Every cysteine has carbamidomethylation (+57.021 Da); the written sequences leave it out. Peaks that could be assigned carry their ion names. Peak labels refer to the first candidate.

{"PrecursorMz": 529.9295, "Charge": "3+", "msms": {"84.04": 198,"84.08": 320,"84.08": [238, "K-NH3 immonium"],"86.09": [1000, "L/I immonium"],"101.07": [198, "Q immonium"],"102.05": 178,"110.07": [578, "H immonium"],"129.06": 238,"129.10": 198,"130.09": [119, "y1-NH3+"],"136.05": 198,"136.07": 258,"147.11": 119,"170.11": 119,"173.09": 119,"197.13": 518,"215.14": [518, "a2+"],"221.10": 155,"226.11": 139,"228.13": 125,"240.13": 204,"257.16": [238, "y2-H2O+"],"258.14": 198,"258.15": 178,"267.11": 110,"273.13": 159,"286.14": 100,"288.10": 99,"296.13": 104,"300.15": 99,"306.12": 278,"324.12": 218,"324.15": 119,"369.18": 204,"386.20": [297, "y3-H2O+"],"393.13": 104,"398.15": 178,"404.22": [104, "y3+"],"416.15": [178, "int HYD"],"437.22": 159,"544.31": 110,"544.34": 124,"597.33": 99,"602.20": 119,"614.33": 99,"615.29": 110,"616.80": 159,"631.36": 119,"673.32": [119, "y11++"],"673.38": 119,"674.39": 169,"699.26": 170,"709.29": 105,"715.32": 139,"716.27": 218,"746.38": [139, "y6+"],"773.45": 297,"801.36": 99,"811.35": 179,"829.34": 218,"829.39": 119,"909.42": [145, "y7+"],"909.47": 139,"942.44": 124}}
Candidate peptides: {"EILGEHYDNIEQK": 0.90}
Monoisotopic mass: 1586.7577 Da
Precursor error: +5.7 ppm
Intensity explained: 31%
Backbone bonds with an ion: 4 of 12
Neutral mass: 1586.767 Da
Residues the ladder does not order: E1-I2, L3-H6, D8-I10, E11-K13

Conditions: The specimen is from Klebsiella pneumoniae. Recorded for this sample: extract: phosphopeptide enrichment. Proteins were digested with trypsin. What were the spectra measured on? TripleTOF 5600.